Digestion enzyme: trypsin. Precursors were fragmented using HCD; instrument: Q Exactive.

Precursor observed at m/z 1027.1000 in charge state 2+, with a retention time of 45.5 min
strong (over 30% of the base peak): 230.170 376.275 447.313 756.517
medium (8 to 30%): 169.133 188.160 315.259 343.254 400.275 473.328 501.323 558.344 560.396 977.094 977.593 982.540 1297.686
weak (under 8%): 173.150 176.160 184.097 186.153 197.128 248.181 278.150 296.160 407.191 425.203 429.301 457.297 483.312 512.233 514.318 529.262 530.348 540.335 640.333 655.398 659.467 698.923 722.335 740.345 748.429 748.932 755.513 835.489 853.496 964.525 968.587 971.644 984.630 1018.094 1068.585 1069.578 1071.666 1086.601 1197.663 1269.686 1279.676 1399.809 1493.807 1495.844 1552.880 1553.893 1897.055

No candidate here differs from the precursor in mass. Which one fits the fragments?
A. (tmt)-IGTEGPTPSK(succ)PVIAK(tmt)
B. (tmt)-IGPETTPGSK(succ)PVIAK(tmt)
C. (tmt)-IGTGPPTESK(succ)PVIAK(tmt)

Candidate C: (tmt)-IGTGPPTESK(succ)PVIAK(tmt). Series b and y, matched ions: 15 for A, 13 for B and 20 for C.

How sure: high, 90%
Fragment annotation: {"169.13": "internal-PV-CO", "197.13": "internal-PV", "230.17": "cleaved tag", "278.15": "internal-PPT-H2O", "296.16": "internal-PPT", "315.26": "a1", "343.25": "b1", "376.28": "y1", "400.28": "b2", "425.20": "internal-PPTE", "429.30": "y2-H2O", "447.31": "y2", "473.33": "a3", "483.31": "b3-H2O", "501.32": "b3", "512.23": "internal-PPTES", "530.35": "a4", "540.34": "b4-H2O", "558.34": "b4", "560.40": "y3", "655.40": "b5", "659.47": "y4", "740.35": "internal-PPTESK(succ)", "748.43": "y11²⁺", "748.93": "y11²⁺ isotope", "756.52": "y5", "835.49": "b7-H2O", "853.50": "b7", "964.53": "b8-H2O", "982.54": "b8", "984.63": "y6", "1018.09": "parent-H2O²⁺", "1069.58": "b9", "1071.67": "y7", "1269.69": "a10", "1279.68": "b10-H2O", "1297.69": "b10", "1493.81": "b12", "1495.84": "y11", "1552.88": "y12", "1553.89": "y12 isotope"}